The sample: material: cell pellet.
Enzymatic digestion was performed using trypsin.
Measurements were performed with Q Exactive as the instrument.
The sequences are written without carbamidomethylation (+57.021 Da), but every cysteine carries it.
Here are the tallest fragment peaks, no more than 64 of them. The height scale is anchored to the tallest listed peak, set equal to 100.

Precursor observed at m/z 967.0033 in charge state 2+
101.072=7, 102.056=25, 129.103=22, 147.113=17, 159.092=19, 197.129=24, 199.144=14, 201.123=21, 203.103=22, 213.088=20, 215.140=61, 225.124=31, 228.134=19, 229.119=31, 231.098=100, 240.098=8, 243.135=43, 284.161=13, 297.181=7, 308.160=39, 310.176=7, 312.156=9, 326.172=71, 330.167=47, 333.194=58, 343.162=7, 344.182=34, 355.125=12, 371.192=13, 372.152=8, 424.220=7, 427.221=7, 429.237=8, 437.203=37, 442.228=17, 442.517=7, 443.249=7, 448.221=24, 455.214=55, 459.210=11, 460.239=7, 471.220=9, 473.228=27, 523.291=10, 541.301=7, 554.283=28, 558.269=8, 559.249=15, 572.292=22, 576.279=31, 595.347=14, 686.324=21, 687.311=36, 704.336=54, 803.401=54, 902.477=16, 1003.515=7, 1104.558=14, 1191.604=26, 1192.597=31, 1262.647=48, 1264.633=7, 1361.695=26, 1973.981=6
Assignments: [(147.113, "y1+"), (333.194, "y2+"), (448.221, "y3+"), (576.279, "y4+"), (704.336, "y5+"), (803.401, "y6+"), (902.477, "y7+"), (1003.515, "y8+"), (1104.558, "y9+"), (1191.604, "y10+"), (1262.647, "y11+"), (1361.695, "y12+"), (243.135, "b2+"), (344.182, "b3+"), (473.228, "b4+"), (572.292, "b5+"), (129.103, "y1-H2O+"), (558.269, "y4-H2O+"), (559.249, "y4-NH3+"), (686.324, "y5-H2O+"), (687.311, "y5-NH3+"), (225.124, "b2-H2O+"), (326.172, "b3-H2O+"), (455.214, "b4-H2O+"), (554.283, "b5-H2O+"), (102.056, "a1+"), (215.140, "a2+"), (199.144, "internal VV"), (201.123, "internal TV"), (203.103, "internal TT"), (213.088, "internal TE-H2O"), (228.134, "internal VQ"), (229.119, "internal EV"), (231.098, "internal TE"), (312.156, "internal TEV-H2O"), (330.167, "internal TEV"), (372.152, "internal QQD"), (429.237, "internal TEVV"), (443.249, "internal LTEV"), (471.220, "internal VQQD"), (101.072, "immonium Q"), (159.092, "immonium W"), (1192.597, "y10+ isotope")]
Interpretation: ELTEVVASTTVVQQDWK
ID confidence: 99%
Modified residues: none | Calculated monoisotopic mass: 1931.9840 Da | Precursor mass error: +4.1 ppm | Share of listed intensity explained: 82% | Order not shown by the fragments: E1-L2